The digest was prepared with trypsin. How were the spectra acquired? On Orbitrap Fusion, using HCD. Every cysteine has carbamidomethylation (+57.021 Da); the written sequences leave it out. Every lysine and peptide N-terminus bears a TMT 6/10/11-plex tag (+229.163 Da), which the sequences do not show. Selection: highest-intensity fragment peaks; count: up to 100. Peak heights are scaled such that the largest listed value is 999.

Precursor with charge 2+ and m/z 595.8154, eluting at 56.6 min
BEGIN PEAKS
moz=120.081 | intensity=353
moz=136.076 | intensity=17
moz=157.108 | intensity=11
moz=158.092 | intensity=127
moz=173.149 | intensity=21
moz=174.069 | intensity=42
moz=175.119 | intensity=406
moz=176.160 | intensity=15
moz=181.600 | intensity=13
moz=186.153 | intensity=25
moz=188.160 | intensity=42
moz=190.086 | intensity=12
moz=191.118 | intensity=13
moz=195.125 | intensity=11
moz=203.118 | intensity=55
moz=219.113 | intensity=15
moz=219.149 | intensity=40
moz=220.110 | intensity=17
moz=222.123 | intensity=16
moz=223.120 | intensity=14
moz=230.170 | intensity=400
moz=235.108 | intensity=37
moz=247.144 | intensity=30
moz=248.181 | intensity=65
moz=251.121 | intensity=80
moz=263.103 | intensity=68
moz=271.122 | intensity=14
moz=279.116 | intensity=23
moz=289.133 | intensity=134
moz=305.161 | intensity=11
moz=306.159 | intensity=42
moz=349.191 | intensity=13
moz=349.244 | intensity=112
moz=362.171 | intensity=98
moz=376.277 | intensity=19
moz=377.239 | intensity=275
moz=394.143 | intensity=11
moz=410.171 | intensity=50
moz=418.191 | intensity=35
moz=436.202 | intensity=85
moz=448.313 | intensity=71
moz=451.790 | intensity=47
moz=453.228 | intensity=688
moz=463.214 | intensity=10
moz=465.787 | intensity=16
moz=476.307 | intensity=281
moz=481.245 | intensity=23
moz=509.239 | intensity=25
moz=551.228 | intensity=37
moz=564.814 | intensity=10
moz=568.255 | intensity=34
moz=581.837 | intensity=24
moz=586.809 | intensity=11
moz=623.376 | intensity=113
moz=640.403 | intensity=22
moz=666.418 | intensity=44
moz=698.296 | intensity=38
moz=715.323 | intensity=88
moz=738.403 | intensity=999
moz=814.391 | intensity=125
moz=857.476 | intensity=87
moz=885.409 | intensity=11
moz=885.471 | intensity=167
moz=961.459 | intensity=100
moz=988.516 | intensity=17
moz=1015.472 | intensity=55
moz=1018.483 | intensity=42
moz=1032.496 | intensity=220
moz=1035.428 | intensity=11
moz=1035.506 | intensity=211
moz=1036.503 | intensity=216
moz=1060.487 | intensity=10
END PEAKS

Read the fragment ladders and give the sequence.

At charge 2+, a precursor m/z of 595.8154 gives a neutral mass of 1189.616 Da.

The y-ion series, read from the C-terminus, with a start of 19.018 (water plus a proton):
y1 175.119: +156.101 = R
y2 306.159: +131.040 = M
y3 453.228: +147.069 = F
y4 568.255: +115.027 = D
y5 715.323: +147.068 = F
y6 814.391: +99.068 = V
End of the y ladder to MH+: 376.23 = F with the terminal +229.16

b series read N-terminus first; origin at a proton (1.007):
b1 377.239: +376.232 = F with the terminal +229.16
b2 476.307: +99.068 = V
b3 623.376: +147.069 = F
b4 738.403: +115.027 = D
b5 885.471: +147.068 = F
From the last b ion to the whole peptide (MH+, less water): 287.14 = a gap that may be M + R, or T + W (this step gives no order)

The matched sequence, FVFDFMR, has a theoretical mass of 1189.616 Da.

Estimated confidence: 0.99
Ion assignments:
imm. F	120.081
y1-H2O	157.108
y1-NH3	158.092
y1	175.119
VF-CO internal	219.149
intact tag	230.170
FD-CO internal	235.108
VF internal	247.144
FM-CO internal	251.121
FD internal	263.103
FM internal	279.116
y2-NH3	289.133
y2	306.159
a1	349.244
VFD internal	362.171
b1	377.239
DFM internal	394.143
FDF internal	410.171
y3-NH3	436.202
a2	448.313
y3	453.228
b2	476.307
VFDF internal	509.239
y4-NH3	551.228
y4	568.255
prec-H2O(2+)	586.809
b3	623.376
y5-NH3	698.296
y5	715.323
b4	738.403
y6	814.391
a5	857.476
b5	885.471